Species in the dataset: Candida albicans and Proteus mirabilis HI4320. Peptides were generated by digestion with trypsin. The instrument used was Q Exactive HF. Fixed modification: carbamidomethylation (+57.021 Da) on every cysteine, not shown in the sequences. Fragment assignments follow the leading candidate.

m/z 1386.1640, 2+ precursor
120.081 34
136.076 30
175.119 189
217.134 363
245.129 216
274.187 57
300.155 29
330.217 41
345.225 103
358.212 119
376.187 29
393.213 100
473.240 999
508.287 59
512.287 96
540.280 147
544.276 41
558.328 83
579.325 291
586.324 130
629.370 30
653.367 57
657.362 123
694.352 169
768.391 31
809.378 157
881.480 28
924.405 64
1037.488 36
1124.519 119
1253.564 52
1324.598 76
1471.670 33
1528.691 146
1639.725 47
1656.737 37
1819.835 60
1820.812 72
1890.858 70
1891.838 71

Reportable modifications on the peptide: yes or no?
Yes. Reportable: cyclisation to pyroglutamate on the N-terminus.

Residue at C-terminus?
R = arginine.

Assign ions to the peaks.
175.119 = y1 | 274.187 = y2 | 345.225 = y3 | 508.287 = y4 | 579.325 = y5 | 694.352 = y6 | 809.378 = y7 | 924.405 = y8 | 1037.488 = y9 | 1124.519 = y10 | 1253.564 = y11 | 1324.598 = y12 | 1471.670 = y13 | 1528.691 = y14 | 1656.737 = y15 | 1890.858 = y17 | 393.213 = b4 | 540.280 = b5 | 653.367 = b6 | 768.391 = b7 | 881.480 = b8 | 1639.725 = y15-17 | 376.187 = b4-17 | 512.287 = a5 | 217.134 = PF-28 internal | 245.129 = PF internal | 300.155 = DIA internal | 358.212 = IPF internal | 473.240 = PFLD internal | 586.324 = PFLDI internal | 657.362 = PFLDIA internal | 120.081 = imm F | 136.076 = imm Y

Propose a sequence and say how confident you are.
[-17.0265]-QAIPFLDIAYQGFAESLDDDAYAVR
Est. probability: 0.99

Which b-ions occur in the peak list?
b4, b5, b6, b7 and b8.

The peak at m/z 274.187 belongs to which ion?
Assignment for m/z 274.187: y2, i.e. the last 2 residues (VR), charge 1+.

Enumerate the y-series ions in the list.
y1, y2, y3, y4, y5, y6, y7, y8, y9, y10, y11, y12, y13, y14, y15 and y17.